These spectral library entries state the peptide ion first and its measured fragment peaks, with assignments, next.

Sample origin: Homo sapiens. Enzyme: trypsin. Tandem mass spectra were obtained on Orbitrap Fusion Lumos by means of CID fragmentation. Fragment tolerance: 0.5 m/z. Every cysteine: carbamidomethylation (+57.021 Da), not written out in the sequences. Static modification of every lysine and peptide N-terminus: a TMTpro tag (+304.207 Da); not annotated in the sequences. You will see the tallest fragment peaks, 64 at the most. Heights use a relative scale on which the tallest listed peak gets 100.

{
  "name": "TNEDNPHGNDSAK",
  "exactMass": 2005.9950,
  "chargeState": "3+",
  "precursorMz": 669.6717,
  "peaks": {"336.13": 8,"451.27": [25, "y1"],"452.23": [7, "y1 isotope"],"475.29": 5,"476.29": 5,"477.27": 9,"478.34": 5,"479.29": [6, "b6-H2O 2+"],"516.81": [19, "y7 2+"],"521.47": 8,"522.26": [10, "y2"],"534.36": 10,"542.82": 15,"548.28": 7,"556.71": 28,"565.35": [19, "y8 2+"],"585.35": [13, "b8 2+"],"605.25": 5,"606.29": 10,"609.31": [22, "y3"],"610.30": [6, "y3 isotope"],"613.43": [5, "y9-H2O 2+"],"622.40": [11, "y9 2+"],"626.34": 6,"627.31": 5,"636.49": 10,"637.38": 23,"638.45": 9,"639.48": 9,"642.36": [11, "b9 2+"],"648.54": 15,"649.35": 12,"651.32": 46,"652.29": 100,"653.28": 15,"654.98": 5,"657.88": 9,"660.44": 19,"661.38": 21,"663.62": [10, "precursor-H2O 3+"],"699.85": [33, "b10 2+"],"724.37": [6, "y4"],"734.42": [5, "b11-H2O 2+"],"743.25": [7, "b11 2+"],"764.28": [25, "b4"],"765.30": [8, "b4 isotope"],"769.82": [5, "b12-H2O 2+"],"838.33": [7, "y5"],"878.29": [32, "b5"],"879.26": [13, "b5 isotope"],"880.40": 5,"895.34": [25, "y6"],"896.33": [9, "y6 isotope"],"916.58": 5,"917.50": 8,"923.86": 7,"925.09": 11,"926.09": 20,"926.91": 28,"927.77": 7,"1063.34": 8,"1182.33": 5,"1183.41": 5,"1184.38": 5}
}
Conf.: 99%